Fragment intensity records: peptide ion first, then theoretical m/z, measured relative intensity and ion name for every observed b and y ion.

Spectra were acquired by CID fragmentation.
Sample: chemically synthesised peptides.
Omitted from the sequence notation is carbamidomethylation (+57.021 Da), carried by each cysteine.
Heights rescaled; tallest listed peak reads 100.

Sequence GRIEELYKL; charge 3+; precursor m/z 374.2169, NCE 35
107.569	1	b2^2+
132.102	2	y1
164.111	1	b3^2+
212.134	4	y3^2+
228.632	10	b4^2+
260.197	8	y2
268.676	33	y4^2+
293.153	30	b5^2+
327.214	30	b3
333.197	5	y5^2+
349.695	74	b6^2+
397.718	1	y6^2+
423.260	100	y3
431.227	3	b7^2+
454.260	4	y7^2+
456.257	17	b4
495.274	5	b8^2+
532.311	1	y8^2+
536.344	37	y4
585.299	25	b5
665.387	7	y5
698.383	2	b6
794.429	1	y6
861.446	2	b7

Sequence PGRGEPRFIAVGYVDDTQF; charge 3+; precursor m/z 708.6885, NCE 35
249.127	1	b5^2+
294.145	5	y2
311.183	1	b3
368.204	1	b4
375.704	2	b7^2+
395.193	2	y3
449.238	2	b8^2+
497.247	5	b5
505.780	14	b9^2+
510.219	2	y4
541.299	18	b10^2+
590.833	40	b11^2+
594.299	3	b6
619.344	10	b12^2+
625.246	7	y5
700.875	27	b13^2+
724.315	5	y6
750.401	73	b7
750.410	73	b14^2+
807.923	17	b15^2+
814.409	2	y14^2+
865.436	30	b16^2+
887.378	2	y7
897.469	2	b8
907.441	21	y16^2+
915.960	50	b17^2+
944.400	8	y8
979.990	100	b18^2+
985.492	1	y17^2+
1010.553	1	b9
1014.003	1	y18^2+
1043.468	3	y9
1081.590	1	b10
1114.505	2	y10
1180.659	1	b11
1227.589	1	y11
1374.658	1	y12

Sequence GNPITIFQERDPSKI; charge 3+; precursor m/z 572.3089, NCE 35
172.072	2	b2
222.644	1	y4^2+
260.197	1	y2
269.124	1	b3
280.158	1	y5^2+
347.229	1	y3
358.208	1	y6^2+
382.208	2	b4
422.730	1	y7^2+
444.282	3	y4
483.256	2	b5
486.759	4	y8^2+
559.309	1	y5
560.293	14	y9^2+
596.340	1	b6
616.835	11	y10^2+
636.323	2	b11^2+
667.359	14	y11^2+
715.410	3	y6
723.901	7	y12^2+
728.365	1	b13^2+
743.409	1	b7
772.428	100	y13^2+
792.412	4	b14^2+
829.449	1	y14^2+
844.452	1	y7
871.467	1	b8
972.511	1	y8
1000.510	1	b9
1271.638	1	b11

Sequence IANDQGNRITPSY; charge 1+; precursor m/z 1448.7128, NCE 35
414.198	1	b4
467.214	1	y4
542.257	1	b5
580.298	1	y5
599.278	1	b6
713.321	1	b7
736.399	2	y6
850.442	1	y7
869.422	10	b8
907.463	4	y8
982.506	3	b9
1035.522	100	y9
1083.554	4	b10
1150.549	4	y10
1180.607	1	b11
1264.592	3	y11
1267.639	5	b12
1335.629	2	y12

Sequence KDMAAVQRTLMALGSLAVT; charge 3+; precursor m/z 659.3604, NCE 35
219.134	1	y2
244.129	1	b2
259.126	1	b5^2+
290.171	1	y3
375.170	1	b3
403.255	1	y4
446.207	1	b4
450.740	1	b8^2+
490.287	1	y5
501.263	1	b9^2+
517.244	1	b5
547.309	2	y6
557.805	4	b10^2+
616.312	2	b6
616.855	2	y12^2+
623.326	5	b11^2+
660.393	1	y7
715.386	10	b13^2+
730.419	1	y14^2+
731.430	1	y8
743.897	3	b14^2+
744.371	3	b7
787.413	4	b15^2+
801.456	1	y16^2+
843.955	16	b16^2+
862.470	1	y9
866.976	1	y17^2+
879.474	100	b17^2+
900.472	1	b8
924.490	1	y18^2+
929.008	51	b18^2+
975.554	1	y10
1001.520	1	b9
1076.602	1	y11
1114.604	1	b10
1232.703	1	y12
1245.644	1	b11
1316.681	1	b12
1429.765	1	b13

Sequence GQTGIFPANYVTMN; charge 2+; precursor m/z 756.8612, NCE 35
264.101	2	y2
287.135	1	b3
344.156	1	b4
365.149	9	y3
457.241	17	b5
464.217	4	y4
604.309	50	b6
627.281	7	y5
701.362	4	b7
741.324	12	y6
772.399	5	b8
812.361	1	y7
886.442	5	b9
909.413	100	y8
1049.505	5	b10
1056.482	47	y9
1148.573	16	b11
1169.566	1	y10
1226.587	2	y11
1249.621	6	b12
1327.635	1	y12
1380.662	6	b13